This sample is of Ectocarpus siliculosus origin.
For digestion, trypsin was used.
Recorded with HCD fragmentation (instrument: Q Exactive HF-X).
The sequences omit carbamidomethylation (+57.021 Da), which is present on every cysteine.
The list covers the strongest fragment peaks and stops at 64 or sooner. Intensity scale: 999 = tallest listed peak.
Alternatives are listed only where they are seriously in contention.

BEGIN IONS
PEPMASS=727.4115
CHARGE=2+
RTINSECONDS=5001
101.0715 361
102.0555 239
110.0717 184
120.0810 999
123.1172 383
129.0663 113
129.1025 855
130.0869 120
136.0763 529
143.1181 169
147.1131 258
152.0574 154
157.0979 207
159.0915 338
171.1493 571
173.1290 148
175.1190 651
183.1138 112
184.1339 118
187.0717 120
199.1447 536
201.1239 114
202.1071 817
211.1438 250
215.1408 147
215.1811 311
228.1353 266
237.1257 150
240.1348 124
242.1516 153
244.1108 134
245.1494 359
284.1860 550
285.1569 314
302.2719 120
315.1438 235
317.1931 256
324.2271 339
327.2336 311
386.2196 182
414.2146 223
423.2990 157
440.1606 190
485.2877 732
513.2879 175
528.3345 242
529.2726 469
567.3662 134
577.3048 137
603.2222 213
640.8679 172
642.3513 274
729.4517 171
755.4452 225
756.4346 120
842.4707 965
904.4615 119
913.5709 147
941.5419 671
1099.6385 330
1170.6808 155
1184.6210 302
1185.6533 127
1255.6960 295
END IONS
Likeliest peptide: VVAGWVSLLPDAAR
Confidence: 0.99
Competing matches: none in contention
Chemical formula: C67H108N18O18 | Calculated monoisotopic mass: 1452.8089 Da | Precursor mass error: -0.3 ppm | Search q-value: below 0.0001 | Protein's organism: Ectocarpus siliculosus | Stretches of unproven order: G4-W5, P10-D11
Ion assignments: y1 +R = 175.1190, y3 +AA = 317.1931, y5 +PD = 529.2726, y6 +L = 642.3513, y7 +L = 755.4452, y8 +S = 842.4707, y9 +V = 941.5419, y11 +GW = 1184.6210, y12 +A = 1255.6960, b2 +VV = 199.1447, b5 +AGW = 513.2879, y4-H2O = 414.2146, a2 = 171.1493, a5 = 485.2877, internal-VAG = 228.1353, internal-AGW = 315.1438, internal-LLP = 324.2271, imm W = 159.0915